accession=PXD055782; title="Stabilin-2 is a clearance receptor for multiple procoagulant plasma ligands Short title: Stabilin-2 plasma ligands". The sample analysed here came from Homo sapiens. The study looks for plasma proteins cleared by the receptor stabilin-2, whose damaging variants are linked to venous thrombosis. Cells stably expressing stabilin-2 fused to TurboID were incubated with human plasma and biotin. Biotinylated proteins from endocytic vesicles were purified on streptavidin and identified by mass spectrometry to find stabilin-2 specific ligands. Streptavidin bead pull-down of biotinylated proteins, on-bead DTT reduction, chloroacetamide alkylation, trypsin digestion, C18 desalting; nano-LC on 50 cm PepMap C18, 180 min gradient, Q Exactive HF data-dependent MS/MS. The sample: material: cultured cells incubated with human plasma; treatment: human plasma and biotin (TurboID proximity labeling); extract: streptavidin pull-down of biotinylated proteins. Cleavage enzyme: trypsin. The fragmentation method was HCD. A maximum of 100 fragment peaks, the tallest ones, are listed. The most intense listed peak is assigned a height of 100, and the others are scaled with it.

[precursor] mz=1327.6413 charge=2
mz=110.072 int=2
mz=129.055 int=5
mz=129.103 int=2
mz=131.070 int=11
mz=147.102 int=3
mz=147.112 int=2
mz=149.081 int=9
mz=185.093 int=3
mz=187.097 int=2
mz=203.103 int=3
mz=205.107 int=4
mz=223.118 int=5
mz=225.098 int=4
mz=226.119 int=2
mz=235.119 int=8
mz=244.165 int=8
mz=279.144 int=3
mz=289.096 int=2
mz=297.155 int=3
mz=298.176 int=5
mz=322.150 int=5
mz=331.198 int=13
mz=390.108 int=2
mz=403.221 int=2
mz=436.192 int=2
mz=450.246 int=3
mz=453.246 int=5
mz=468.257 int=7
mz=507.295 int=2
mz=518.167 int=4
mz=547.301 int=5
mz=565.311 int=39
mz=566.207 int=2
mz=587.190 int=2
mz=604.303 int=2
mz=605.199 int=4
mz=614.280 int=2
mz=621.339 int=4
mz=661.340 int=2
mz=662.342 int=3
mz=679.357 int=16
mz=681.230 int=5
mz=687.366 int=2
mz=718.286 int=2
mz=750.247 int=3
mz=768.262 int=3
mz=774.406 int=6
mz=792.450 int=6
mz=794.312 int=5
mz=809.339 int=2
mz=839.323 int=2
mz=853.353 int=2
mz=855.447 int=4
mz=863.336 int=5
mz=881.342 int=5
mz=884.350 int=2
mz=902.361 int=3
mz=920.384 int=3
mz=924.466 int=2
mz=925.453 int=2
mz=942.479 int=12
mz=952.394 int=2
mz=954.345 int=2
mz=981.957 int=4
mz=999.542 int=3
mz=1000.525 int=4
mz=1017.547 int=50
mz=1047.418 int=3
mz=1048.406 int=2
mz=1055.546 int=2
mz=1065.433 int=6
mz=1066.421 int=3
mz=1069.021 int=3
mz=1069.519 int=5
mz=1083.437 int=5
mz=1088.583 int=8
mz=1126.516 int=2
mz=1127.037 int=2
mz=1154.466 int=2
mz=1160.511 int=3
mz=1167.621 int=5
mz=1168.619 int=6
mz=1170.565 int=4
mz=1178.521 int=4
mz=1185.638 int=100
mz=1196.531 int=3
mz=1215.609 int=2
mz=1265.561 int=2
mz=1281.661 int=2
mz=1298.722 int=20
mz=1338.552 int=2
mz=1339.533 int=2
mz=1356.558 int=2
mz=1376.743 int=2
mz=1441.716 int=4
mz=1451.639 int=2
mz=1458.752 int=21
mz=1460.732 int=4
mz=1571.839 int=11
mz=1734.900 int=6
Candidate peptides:
1. TTLSN(+0.98)GGC(+57.02)QYLC(+57.02)LPAPQINPHSPK (probable)
Formula: C114H180N32O37S2; Monoisotopic mass: 2653.2629 Da; Intensity explained: 72%; Cleavages seen: 16 of 23; Source protein: Low-density lipoprotein receptor (LDLR, P01130)
Ions assigned:
imm(H)	110.072
y1-H2O	129.103
y1	147.112
b2-H2O	185.093
b2	203.103
HS internal	225.098
PQ internal	226.119
PH internal	235.119
y2	244.165
C(+57.02)Q internal	289.096
APQ internal	297.155
b3-H2O	298.176
PHS internal	322.150
y3	331.198
N(+0.98)GGC(+57.02) internal	390.108
b4	403.221
NPHS internal	436.192
y4-H2O	450.246
PQIN internal	453.246
y4	468.257
PAPQI internal	507.295
y5-H2O	547.301
y5	565.311
b7-H2O	614.280
PAPQIN internal	621.339
y6-H2O	661.340
y6	679.357
b9-H2O	902.361
b9	920.384
y9-H2O	999.542
y9-NH3	1000.525
y9	1017.547
b10-H2O	1065.433
b10-NH3	1066.421
y19²⁺	1069.021
y19²⁺ 13C	1069.519
b10	1083.437
y10	1088.583
y11-H2O	1167.621
y11-NH3	1168.619
b11-H2O	1178.521
y11	1185.638
b11	1196.531
y12	1298.722
b12-H2O	1338.552
b12-NH3	1339.533
b12	1356.558
y13-NH3	1441.716
b13-H2O	1451.639
y13	1458.752
y14	1571.839
y15	1734.900